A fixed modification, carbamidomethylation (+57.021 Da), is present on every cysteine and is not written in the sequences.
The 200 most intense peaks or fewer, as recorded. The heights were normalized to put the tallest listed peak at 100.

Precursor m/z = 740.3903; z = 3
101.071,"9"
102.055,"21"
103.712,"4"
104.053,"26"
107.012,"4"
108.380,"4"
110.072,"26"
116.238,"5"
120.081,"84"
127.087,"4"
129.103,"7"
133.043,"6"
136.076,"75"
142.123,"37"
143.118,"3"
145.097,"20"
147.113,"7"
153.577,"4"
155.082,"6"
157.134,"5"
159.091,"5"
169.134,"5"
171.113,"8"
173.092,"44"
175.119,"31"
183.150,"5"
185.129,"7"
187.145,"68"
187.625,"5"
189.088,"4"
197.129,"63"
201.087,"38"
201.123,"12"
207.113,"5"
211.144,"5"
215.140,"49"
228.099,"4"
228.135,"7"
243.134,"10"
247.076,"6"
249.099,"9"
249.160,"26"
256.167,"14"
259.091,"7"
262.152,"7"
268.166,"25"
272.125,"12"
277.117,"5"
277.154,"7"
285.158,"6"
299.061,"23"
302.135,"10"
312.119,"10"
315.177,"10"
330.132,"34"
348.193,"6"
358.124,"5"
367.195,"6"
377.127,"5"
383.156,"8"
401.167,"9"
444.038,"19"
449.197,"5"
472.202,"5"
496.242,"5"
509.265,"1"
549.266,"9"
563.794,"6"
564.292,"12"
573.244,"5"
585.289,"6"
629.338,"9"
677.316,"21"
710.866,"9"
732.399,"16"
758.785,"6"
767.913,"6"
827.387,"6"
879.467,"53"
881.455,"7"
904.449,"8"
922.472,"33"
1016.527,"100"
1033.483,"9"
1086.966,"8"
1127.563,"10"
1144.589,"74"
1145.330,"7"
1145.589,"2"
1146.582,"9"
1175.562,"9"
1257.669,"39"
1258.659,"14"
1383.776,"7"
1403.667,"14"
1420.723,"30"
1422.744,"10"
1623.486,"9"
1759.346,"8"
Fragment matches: 175.119 = y1 | 732.399 = y6 | 879.467 = y7 | 1016.527 = y8 | 1144.589 = y9 | 1257.669 = y10 | 629.338 = y10++ | 1420.723 = y11 | 710.866 = y11++ | 215.140 = b2 | 1127.563 = y9-NH3 | 563.794 = y9-H2O++ | 197.129 = b2-H2O | 268.166 = b3-H2O | 187.145 = a2 | 145.097 = TA-CO internal | 155.082 = TA-H2O internal | 157.134 = AL-CO internal | 173.092 = TA internal | 185.129 = AL internal | 201.087 = AE internal | 249.160 = LY-CO internal | 256.167 = AAL internal | 259.091 = EE internal | 272.125 = EAA internal | 277.154 = LY internal | 302.135 = TAE internal | 312.119 = AEE-H2O internal | 330.132 = AEE internal | 348.193 = ALY internal | 401.167 = AEEA internal | 101.071 = immonium Q | 102.055 = immonium E | 110.072 = immonium H | 120.081 = immonium F | 136.076 = immonium Y | 1145.589 = y9 13C
Candidates, best first:
* ITAEEAALYIQHFQNTLTR - 0.90
Molecular formula: C99H155N27O31
Error: +4.9 ppm
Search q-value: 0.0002
Observed mass: 2218.149 Da

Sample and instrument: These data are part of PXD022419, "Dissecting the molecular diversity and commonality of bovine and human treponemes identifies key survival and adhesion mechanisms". Sample details: material: cell pellet. Cleaved with trypsin. Instrument of acquisition: Q Exactive.